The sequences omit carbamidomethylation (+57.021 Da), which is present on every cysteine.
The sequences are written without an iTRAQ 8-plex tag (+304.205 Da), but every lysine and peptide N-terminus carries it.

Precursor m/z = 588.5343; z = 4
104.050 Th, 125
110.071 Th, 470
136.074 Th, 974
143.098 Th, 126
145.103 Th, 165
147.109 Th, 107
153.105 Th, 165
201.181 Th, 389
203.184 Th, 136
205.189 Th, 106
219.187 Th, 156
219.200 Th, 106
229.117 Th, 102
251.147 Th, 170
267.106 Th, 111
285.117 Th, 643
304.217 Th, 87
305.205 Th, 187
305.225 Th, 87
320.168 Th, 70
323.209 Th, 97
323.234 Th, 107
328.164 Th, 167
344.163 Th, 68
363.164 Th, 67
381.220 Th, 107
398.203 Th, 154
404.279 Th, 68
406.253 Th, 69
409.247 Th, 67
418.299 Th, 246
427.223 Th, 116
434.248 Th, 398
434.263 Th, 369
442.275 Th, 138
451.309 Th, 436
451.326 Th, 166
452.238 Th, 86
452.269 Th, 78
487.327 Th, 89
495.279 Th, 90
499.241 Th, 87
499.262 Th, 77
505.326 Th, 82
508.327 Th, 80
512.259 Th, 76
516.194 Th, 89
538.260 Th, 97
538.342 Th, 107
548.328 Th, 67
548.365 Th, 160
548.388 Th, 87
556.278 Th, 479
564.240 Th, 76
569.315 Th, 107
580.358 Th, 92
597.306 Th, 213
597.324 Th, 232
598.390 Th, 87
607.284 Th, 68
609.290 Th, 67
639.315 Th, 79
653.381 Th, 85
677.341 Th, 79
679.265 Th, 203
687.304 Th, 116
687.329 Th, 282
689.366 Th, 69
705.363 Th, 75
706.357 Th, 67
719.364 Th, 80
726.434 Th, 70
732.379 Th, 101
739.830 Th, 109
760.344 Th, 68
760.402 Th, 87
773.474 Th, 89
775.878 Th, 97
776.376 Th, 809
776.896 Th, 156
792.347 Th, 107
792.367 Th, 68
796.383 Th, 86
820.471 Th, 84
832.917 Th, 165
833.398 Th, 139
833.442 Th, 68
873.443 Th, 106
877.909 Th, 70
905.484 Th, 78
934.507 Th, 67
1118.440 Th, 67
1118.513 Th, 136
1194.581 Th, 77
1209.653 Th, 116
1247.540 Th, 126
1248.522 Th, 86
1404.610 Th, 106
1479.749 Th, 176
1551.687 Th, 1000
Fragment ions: 136.074 = imm(Y); 776.376 = b9++; 285.117 = y2; 556.278 = y5; 110.071 = imm(H); 434.248 = b1; 597.324 = b2; 832.917 = b10++; 398.203 = y3; 104.050 = imm(M); 687.304 = y6; 267.106 = y2-H2O; 739.830 = y12++; 569.315 = a2; 732.379 = a3; 538.260 = y5-H2O; 499.241 = y4; 796.383 = y13++; 564.240 = int YRDE; 877.909 = y14++; 406.253 = a1; 344.163 = y6++
Top hit: EYYLYRDEDIMGTLHE - near certain, 99%
Modifications: only the fixed ones | Elemental formula: C98[13C]7H155N24[15N]O34S | Mass error: -0.6 ppm | Protein match: Protein groES (Ahy_A02g007804, A0A445EDG5) | Organism: Arachis hypogaea | Residues whose order the peaks leave open: Y5-D9, H15-E16

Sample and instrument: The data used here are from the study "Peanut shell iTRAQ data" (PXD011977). The sample originates from Arachis hypogaea. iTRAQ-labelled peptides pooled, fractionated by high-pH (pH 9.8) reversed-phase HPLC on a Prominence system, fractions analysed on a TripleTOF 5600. Experimental condition: run type: fraction series; material: shell; extract: high-pH reversed-phase peptide fraction; itraq channels: mixed treatment conditions. Protease for the digest: trypsin. The mass spectrometer used for acquisition was TripleTOF 5600.